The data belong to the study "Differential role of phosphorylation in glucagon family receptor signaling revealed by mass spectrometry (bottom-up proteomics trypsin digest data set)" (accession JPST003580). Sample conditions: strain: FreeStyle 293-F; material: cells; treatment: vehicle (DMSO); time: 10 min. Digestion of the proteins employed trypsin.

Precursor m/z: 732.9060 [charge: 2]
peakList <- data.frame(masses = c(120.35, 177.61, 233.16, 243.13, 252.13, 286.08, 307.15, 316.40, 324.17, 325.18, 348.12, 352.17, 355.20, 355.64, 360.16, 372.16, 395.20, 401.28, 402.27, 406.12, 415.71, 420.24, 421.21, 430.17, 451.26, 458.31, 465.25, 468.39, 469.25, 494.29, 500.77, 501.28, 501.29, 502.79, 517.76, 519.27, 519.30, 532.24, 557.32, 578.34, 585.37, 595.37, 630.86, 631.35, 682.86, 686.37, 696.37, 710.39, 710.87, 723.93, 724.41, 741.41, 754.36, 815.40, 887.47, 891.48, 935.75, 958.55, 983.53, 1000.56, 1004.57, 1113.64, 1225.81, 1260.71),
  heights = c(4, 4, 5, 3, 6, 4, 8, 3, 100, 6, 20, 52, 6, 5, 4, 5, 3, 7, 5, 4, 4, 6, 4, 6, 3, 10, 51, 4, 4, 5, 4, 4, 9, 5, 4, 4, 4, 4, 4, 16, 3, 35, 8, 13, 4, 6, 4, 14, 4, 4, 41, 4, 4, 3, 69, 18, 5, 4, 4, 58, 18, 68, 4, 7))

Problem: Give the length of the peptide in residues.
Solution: 11 residues long.

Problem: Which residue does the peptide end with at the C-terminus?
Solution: That is arginine (R).

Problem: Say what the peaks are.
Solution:
mz,ion
401.28,y3+
458.31,y4+
595.37,y5+
724.41,y6+
887.47,y7+
1000.56,y8+
500.77,y8++
1113.64,y9+
557.32,y9++
1260.71,y10+
630.86,y10++
352.17,b2+
465.25,b3+
578.34,b4+
741.41,b5+
983.53,y8-NH3+
324.17,a2+
430.17,internal-YEH
501.28,y8++ isotope

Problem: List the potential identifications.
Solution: (+57.02)-FFILYEHGLLR
Estimated confidence: strong, 85%

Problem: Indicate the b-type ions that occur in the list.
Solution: b2, b3, b4 and b5.

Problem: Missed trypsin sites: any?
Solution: Count: 0.

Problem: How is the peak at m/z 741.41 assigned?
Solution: m/z 741.41 = b5+; the first 5 residues (FFILY), charge 1+.

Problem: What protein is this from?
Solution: Myosin phosphatase Rho-interacting protein (MPRIP, Q6WCQ1), residues 73 to 83.